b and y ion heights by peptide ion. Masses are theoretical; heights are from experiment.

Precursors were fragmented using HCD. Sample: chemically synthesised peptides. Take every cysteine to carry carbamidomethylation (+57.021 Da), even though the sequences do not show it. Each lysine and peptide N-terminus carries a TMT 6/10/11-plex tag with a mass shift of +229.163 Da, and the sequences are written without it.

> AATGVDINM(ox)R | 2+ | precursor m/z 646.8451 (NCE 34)
	175.119: 13 [y1]
	301.207: 22 [b1]
	322.154: 1 [y2]
	372.244: 17 [b2]
	473.292: 9 [b3]
	530.314: 5 [b4]
	549.281: 38 [y4]
	629.382: 13 [b5]
	664.308: 2 [y5]
	744.409: 100 [b6]
	820.398: 4 [y7]
	857.493: 21 [b7]
	921.446: 5 [y8]
	971.536: 14 [b8]
	992.483: 7 [y9]
	1118.571: 3 [b9]

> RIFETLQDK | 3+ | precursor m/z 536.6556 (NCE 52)
	193.639: 48 [b1^2+]
	246.155: 2 [y2^2+]
	250.181: 4 [b2^2+]
	323.716: 11 [b3^2+]
	376.276: 100 [y1]
	386.271: 41 [b1]
	388.237: 29 [b4^2+]
	417.250: 3 [y5^2+]
	438.761: 10 [b5^2+]
	491.303: 43 [y2]
	495.303: 2 [b6^2+]
	499.355: 6 [b2]
	619.361: 21 [y3]
	646.424: 7 [b3]
	732.445: 5 [y4]
	775.466: 16 [b4]
	833.493: 5 [y5]
	876.514: 5 [b5]
	989.598: 2 [b6]

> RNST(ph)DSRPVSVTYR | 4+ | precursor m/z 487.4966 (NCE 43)
	175.119: 71 [y1]
	193.639: 19 [b1^2+]
	250.661: 8 [b2^2+]
	294.177: 5 [b3^2+]
	338.182: 20 [y2]
	386.271: 9 [b1]
	411.229: 5 [y7^2+]
	439.230: 43 [y3]
	442.197: 3 [b5^2+]
	489.280: 8 [y8^2+]
	500.314: 3 [b2]
	532.796: 100 [y9^2+]
	538.298: 21 [y4]
	590.309: 18 [y10^2+]
	625.330: 66 [y5]
	724.399: 16 [y6]
	821.452: 46 [y7]

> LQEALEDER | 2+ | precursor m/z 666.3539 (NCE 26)
	175.119: 14 [y1]
	304.162: 100 [y2]
	343.254: 8 [b1]
	419.188: 5 [y3]
	471.313: 4 [b2]
	600.355: 8 [b3]
	661.315: 1 [y5]
	671.393: 8 [b4]
	732.352: 6 [y6]
	784.477: 8 [b5]
	861.395: 3 [y7]
	913.519: 11 [b6]
	989.453: 7 [y8]
	1028.546: 81 [b7]
	1157.589: 8 [b8]

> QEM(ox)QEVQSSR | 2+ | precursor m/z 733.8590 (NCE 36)
	175.119: 64 [y1]
	262.151: 18 [y2]
	349.183: 18 [y3]
	358.229: 100 [b1]
	477.242: 18 [y4]
	487.271: 64 [b2]
	576.310: 64 [y5]
	634.307: 9 [b3]
	705.353: 18 [y6]
	833.411: 36 [y7]
	891.408: 36 [b5]
	980.447: 9 [y8]
	990.476: 27 [b6]
	1118.535: 18 [b7]

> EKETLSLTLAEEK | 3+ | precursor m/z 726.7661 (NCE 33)
	353.203: 1 [y4^2+]
	358.739: 2 [b2^2+]
	359.213: 3 [b1]
	376.276: 29 [y1]
	409.745: 2 [y5^2+]
	423.260: 15 [b3^2+]
	473.784: 20 [b4^2+]
	505.318: 35 [y2]
	530.326: 33 [b5^2+]
	573.842: 68 [b6^2+]
	630.384: 59 [b7^2+]
	634.361: 46 [y3]
	680.908: 100 [b8^2+]
	705.398: 75 [y4]
	737.450: 37 [b9^2+]
	772.969: 31 [b10^2+]
	818.482: 26 [y5]
	837.490: 14 [b11^2+]
	845.513: 1 [b3]
	902.011: 5 [b12^2+]
	910.543: 2 [y12^2+]
	919.530: 21 [y6]
	946.561: 1 [b4]
	1032.614: 4 [y7]
	1059.645: 2 [b5]
	1119.646: 6 [y8]
	1146.677: 3 [b6]
	1232.730: 1 [y9]
	1259.761: 2 [b7]
	1333.778: 1 [y10]
	1360.809: 2 [b8]

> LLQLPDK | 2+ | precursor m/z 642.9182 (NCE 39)
	343.254: 59 [b1]
	376.276: 82 [y1]
	456.338: 41 [b2]
	491.303: 5 [y2]
	584.397: 67 [b3]
	588.355: 100 [y3]
	697.481: 38 [b4]
	701.440: 26 [y4]
	829.498: 12 [y5]
	909.561: 14 [b6]
	942.582: 16 [y6]

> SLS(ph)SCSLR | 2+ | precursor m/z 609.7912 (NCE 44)
	175.119: 100 [y1]
	288.203: 13 [y2]
	317.202: 40 [b1]
	375.235: 11 [y3]
	430.286: 23 [b2]
	535.266: 6 [y4]
	622.298: 11 [y5]

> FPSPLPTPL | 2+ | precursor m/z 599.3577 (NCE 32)
	229.155: 100 [y2]
	330.202: 2 [y3]
	377.239: 15 [b1]
	427.255: 6 [y4]
	474.291: 1 [b2]
	561.323: 11 [b3]
	724.424: 2 [y7]
	771.460: 57 [b5]
	868.513: 1 [b6]
	969.561: 24 [b7]

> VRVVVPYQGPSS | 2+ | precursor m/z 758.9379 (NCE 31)
	193.082: 10 [y2]
	290.135: 70 [y3]
	329.239: 5 [b1]
	347.156: 53 [y4]
	440.303: 21 [b6^2+]
	475.215: 18 [y5]
	485.340: 5 [b2]
	521.834: 23 [b7^2+]
	584.408: 4 [b3]
	585.863: 78 [b8^2+]
	614.374: 75 [b9^2+]
	638.278: 4 [y6]
	662.901: 9 [b10^2+]
	683.477: 18 [b4]
	706.417: 42 [b11^2+]
	735.331: 53 [y7]
	782.545: 100 [b5]
	834.399: 6 [y8]
	879.598: 2 [b6]
	1042.661: 31 [b7]
	1170.720: 53 [b8]
	1188.637: 3 [y11]
	1227.741: 38 [b9]

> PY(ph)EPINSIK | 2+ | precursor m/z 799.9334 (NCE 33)
	376.276: 100 [y1]
	489.360: 19 [y2]
	570.253: 16 [b2]
	576.392: 35 [y3]
	690.435: 45 [y4]
	699.295: 79 [b3]
	796.348: 10 [b4]
	803.519: 5 [y5]
	900.572: 87 [y6]
	909.432: 34 [b5]
	1023.475: 20 [b6]
	1029.614: 12 [y7]
	1223.591: 7 [b8]
	1272.644: 6 [y8]